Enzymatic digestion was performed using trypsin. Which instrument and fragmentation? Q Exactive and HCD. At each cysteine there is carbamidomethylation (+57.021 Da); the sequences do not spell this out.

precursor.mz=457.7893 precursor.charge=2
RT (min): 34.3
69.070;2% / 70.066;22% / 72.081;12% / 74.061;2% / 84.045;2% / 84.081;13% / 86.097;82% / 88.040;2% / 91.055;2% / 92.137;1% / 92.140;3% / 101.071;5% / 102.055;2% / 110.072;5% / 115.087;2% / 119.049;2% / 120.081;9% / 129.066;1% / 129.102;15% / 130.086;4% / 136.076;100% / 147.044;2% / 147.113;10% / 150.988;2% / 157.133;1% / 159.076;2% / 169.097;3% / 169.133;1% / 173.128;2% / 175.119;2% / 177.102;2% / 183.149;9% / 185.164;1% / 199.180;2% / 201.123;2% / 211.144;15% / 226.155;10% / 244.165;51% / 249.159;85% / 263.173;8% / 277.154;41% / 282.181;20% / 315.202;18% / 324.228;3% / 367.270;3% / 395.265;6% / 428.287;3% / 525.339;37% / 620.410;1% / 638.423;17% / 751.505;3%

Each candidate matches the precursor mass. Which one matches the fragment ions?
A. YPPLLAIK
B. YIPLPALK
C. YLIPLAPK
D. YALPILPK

Answer: C, YLIPLAPK. Count of matched b and y ions: 2 for A, 5 for B, 9 for C and 3 for D.

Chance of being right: 99%
Ions assigned:
imm(P): 70.07
imm(K-NH3): 84.08
imm(L/I): 86.10
y1-H2O: 129.10
y1-NH3: 130.09
imm(Y): 136.08
y1: 147.11
internal-AP: 169.10
internal-IP-CO: 183.15
internal-IP: 211.14
y2-H2O: 226.16
y2: 244.17
a2: 249.16
y5^2: 263.17
b2: 277.15
internal-PLA: 282.18
y3: 315.20
internal-LIP: 324.23
internal-IPLA: 395.27
y4: 428.29
y5: 525.34
y6: 638.42
y7: 751.51